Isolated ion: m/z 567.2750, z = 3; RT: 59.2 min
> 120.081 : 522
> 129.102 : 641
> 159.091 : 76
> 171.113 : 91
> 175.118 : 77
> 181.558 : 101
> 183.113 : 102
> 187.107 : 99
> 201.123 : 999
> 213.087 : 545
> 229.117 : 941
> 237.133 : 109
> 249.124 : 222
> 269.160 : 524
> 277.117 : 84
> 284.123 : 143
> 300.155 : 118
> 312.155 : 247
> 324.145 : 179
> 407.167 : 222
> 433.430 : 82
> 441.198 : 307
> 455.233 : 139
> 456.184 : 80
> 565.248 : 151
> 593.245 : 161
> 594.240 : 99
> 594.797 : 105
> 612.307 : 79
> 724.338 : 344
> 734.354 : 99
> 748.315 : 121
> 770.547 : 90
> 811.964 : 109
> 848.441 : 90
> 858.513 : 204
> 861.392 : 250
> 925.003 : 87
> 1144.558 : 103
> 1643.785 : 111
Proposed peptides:
1. VEAPDVEVHGPDWHL - confident
Mods: none | Chemical formula: C77H110N20O24 | Monoisotopic mass: 1698.8002 Da | Error: +1.8 ppm | Cleavages seen: 7 of 14 | Protein match: AHNAK nucleoprotein (Ahnak, E9Q616) | Position in protein: 1613-1627 | Protein's organism: Mus musculus | Measured neutral mass: 1698.803 Da | Cleavage: one end was not made by the enzyme
Identified fragments:
> 120.081 : 522 none
> 129.102 : 641 none
> 159.091 : 76 imm W
> 171.113 : 91 none
> 175.118 : 77 none
> 181.558 : 101 none
> 183.113 : 102 none
> 187.107 : 99 none
> 201.123 : 999 a2
> 213.087 : 545 none
> 229.117 : 941 b2
> 237.133 : 109 none
> 249.124 : 222 none
> 269.160 : 524 y2
> 277.117 : 84 none
> 284.123 : 143 int(APD)
> 300.155 : 118 b3
> 312.155 : 247 int(PDV)
> 324.145 : 179 none
> 407.167 : 222 int(HGPD)
> 433.430 : 82 none
> 441.198 : 307 int(PDVE)
> 455.233 : 139 y3
> 456.184 : 80 int(GPDW)
> 565.248 : 151 none
> 593.245 : 161 none
> 594.240 : 99 none
> 594.797 : 105 y10^2
> 612.307 : 79 none
> 724.338 : 344 y6
> 734.354 : 99 none
> 748.315 : 121 none
> 770.547 : 90 none
> 811.964 : 109 none
> 848.441 : 90 none
> 858.513 : 204 none
> 861.392 : 250 y7
> 925.003 : 87 none
> 1144.558 : 103 none
> 1643.785 : 111 none

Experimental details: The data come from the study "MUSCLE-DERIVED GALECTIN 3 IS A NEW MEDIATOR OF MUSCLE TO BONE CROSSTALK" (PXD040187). Sample source (organism): Mus musculus. Proteins were cut into peptides with trypsin. MS/MS acquired on Q Exactive.